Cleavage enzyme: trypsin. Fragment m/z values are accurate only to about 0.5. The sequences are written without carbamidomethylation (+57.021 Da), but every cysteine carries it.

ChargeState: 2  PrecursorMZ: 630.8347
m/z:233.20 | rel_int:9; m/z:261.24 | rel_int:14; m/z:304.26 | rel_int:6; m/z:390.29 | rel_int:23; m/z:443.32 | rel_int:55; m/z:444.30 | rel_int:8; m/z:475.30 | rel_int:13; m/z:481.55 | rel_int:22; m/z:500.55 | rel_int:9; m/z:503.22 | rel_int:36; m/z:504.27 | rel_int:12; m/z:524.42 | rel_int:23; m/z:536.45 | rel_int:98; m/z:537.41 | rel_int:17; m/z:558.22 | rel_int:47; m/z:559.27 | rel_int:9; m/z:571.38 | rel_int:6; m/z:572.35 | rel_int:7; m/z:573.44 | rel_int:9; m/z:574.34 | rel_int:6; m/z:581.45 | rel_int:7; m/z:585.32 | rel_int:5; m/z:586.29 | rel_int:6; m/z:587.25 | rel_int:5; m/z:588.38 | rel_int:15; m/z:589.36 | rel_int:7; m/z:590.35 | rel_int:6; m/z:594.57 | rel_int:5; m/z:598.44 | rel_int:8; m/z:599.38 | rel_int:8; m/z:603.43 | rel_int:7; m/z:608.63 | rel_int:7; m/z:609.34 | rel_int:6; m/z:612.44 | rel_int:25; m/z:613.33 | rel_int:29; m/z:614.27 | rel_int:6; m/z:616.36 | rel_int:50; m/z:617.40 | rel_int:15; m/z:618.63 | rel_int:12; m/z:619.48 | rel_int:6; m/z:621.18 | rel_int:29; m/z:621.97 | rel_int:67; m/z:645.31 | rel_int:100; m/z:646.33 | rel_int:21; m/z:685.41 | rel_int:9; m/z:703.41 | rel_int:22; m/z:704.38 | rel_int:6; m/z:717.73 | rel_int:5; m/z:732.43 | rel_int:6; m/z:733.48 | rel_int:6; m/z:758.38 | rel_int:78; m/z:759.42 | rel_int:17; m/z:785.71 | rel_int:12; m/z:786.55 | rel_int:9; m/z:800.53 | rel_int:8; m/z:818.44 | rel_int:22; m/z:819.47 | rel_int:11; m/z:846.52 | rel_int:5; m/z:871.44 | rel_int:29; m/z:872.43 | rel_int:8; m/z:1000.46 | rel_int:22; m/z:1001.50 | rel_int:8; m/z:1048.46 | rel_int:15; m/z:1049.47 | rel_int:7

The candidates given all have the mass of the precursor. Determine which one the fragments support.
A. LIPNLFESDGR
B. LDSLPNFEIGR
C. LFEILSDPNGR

Answer: C
Matches (b and y ions) = 1 for A, 2 for B and 14 for C.

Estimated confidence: near certain
Marked peaks:
y4 443.32
y5 558.22
y6 645.31
y7 758.38
y8 871.44
y9 1000.46
b2 261.24
b3 390.29
b4 503.22
b5 616.36
b6 703.41
b7 818.44
b5-18 598.44
b6-18 685.41
b7-18 800.53
a2 233.20
a4 475.30
a5 588.38
precursor-18(2+) 621.97
y4+i 444.30
b4+i 504.27
y5+i 559.27
b5+i 617.40
y6+i 646.33
b6+i 704.38
y7+i 759.42
b7+i 819.47
y8+i 872.43
y9+i 1001.50